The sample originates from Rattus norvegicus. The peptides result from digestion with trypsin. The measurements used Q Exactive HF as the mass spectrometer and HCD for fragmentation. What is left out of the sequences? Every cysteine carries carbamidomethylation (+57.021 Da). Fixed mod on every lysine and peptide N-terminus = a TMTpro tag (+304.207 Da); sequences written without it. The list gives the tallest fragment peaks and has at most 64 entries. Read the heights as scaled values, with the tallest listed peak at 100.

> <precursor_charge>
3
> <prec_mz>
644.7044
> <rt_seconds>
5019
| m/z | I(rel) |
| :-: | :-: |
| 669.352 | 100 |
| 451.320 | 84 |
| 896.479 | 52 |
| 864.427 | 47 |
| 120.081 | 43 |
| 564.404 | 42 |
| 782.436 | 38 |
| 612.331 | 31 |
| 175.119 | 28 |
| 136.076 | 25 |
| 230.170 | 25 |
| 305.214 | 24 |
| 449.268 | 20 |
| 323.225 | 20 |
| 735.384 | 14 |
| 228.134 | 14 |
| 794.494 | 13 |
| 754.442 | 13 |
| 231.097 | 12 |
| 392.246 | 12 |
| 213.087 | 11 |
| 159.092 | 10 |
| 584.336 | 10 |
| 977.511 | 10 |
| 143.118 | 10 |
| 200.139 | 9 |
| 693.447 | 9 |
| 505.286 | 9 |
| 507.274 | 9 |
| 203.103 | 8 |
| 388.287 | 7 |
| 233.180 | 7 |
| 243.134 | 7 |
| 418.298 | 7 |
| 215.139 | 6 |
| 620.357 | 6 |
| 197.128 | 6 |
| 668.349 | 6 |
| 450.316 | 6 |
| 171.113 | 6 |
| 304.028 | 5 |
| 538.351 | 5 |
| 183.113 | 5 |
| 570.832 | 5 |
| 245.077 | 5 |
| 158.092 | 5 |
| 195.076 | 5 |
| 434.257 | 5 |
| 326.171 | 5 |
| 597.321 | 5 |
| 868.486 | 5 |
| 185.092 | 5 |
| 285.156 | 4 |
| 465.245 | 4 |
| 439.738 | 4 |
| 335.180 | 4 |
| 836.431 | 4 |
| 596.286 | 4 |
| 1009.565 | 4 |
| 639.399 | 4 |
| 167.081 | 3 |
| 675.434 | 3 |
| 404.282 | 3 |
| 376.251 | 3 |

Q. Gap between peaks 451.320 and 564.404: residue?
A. The spacing comes out at 113.084. That corresponds to leucine or isoleucine (L/I), residue mass 113.084.

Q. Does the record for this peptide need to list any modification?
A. No, none.

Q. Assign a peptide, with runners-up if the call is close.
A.
* SGYGLNLETELK: 0.99

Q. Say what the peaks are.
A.
ion	m/z
b4	669.35
y1	451.32
b6	896.48
y2	564.40
b5	782.44
b3	612.33
imm. Y	136.08
cleaved tag	305.21
b2	449.27
LN internal	228.13
y4	794.49
a5	754.44
ET internal	231.10
b1	392.25
ET-18 internal	213.09
a3	584.34
GL-28 internal	143.12
LN-28 internal	200.14
y3	693.45
ET-28 internal	203.10
LE internal	243.13
LE-28 internal	215.14
GL internal	171.11
a6	868.49
GLN internal	285.16
b7	1009.57
y3-18	675.43

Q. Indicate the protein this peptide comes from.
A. Probable imidazolonepropionase (Amdhd1, D4AAV1), residues 242 to 253; the same sequence is also encoded elsewhere (other genes: 1).

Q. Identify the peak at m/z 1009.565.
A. m/z 1009.565, ion b7, the first 7 residues (SGYGLNL), charge 1+.